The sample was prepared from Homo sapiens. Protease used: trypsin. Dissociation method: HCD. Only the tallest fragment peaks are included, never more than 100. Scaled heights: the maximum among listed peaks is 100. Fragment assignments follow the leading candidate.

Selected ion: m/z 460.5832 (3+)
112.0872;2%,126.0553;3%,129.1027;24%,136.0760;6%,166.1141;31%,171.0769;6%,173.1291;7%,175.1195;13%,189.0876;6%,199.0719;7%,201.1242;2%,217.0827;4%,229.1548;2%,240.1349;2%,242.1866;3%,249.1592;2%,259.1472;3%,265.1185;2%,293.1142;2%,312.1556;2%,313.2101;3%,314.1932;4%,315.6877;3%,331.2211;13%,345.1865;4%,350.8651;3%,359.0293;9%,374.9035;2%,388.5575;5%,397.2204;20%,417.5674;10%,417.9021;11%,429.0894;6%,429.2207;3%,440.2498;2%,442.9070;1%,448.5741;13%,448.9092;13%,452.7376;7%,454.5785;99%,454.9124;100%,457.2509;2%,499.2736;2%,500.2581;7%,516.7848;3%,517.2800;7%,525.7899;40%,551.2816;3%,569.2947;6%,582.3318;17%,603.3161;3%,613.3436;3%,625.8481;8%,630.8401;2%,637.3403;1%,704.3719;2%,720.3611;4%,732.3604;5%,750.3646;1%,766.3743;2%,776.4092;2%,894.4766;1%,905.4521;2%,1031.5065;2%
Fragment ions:
112.0872	imm(R-NH3)
136.0760	imm(Y)
166.1141	y2^2
173.1291	internal SL-CO
175.1195	y1
189.0876	a2
199.0719	b2-H2O
201.1242	internal SL
217.0827	b2
242.1866	internal LK
259.1472	y4^2
265.1185	internal EY-CO
293.1142	internal EY
312.1556	b3-H2O
313.2101	y2-H2O
314.1932	y2-NH3
315.6877	y5^2
331.2211	y2
350.8651	y8^3
388.5575	y9^3
397.2204	y6^2
417.5674	y10^3
417.9021	y10^3+i
429.2207	y3-NH3
440.2498	b4-H2O
452.7376	y7-H2O^2
454.5785	parent-H2O^3
454.9124	parent-H2O^3+i
499.2736	y4-H2O
500.2581	y4-NH3
516.7848	y8-H2O^2
517.2800	y4
525.7899	y8^2
569.2947	b5-H2O
582.3318	y9^2
603.3161	b10^2
613.3436	y5-NH3
625.8481	y10^2
732.3604	b6-H2O
750.3646	b6
776.4092	y6-NH3
905.4521	y7-NH3
1031.5065	b9-H2O
Leading candidate: ESLKEYLADRR, probability 99%
PTMs: none
Elemental formula: C59H98N18O20
Matched intensity: 82%
Backbone bonds with an ion: 8 of 10
Organism: Homo sapiens
Precursor neutral mass: 1378.728 Da
Residues whose order the peaks leave open: K4-E5, A8-D9